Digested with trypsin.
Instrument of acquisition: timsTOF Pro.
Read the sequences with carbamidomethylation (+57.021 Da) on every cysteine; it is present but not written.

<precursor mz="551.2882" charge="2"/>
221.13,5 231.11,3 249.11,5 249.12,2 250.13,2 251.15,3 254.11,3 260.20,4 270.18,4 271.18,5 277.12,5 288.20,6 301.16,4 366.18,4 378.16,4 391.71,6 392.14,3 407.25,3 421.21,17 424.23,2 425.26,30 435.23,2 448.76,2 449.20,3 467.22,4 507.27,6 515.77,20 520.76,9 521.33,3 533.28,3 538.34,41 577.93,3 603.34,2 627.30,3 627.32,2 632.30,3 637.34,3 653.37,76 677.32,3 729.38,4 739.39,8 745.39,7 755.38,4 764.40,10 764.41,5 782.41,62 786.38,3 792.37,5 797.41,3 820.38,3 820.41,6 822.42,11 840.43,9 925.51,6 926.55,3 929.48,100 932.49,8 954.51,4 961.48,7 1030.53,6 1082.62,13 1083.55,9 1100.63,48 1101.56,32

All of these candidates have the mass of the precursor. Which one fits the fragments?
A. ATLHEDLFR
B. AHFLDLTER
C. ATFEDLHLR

Option C: ATFEDLHLR. b and y ions that find a matching peak: 3 for A, 2 for B and 11 for C.

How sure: secure, 99%
Peak annotations: int. LH 251.15 | y2-NH3 271.18 | int. FE 277.12 | y2 288.20 | int. DLH 366.18 | int. TFE 378.16 | y6++ 391.71 | int. FED 392.14 | y3-H2O 407.25 | y3 425.26 | b4 449.20 | y8++ 515.77 | y4-NH3 521.33 | y4 538.34 | y5 653.37 | b6 677.32 | y6-H2O 764.41 | y6 782.41 | y7 929.48 | y8 1030.53 | p 1101.56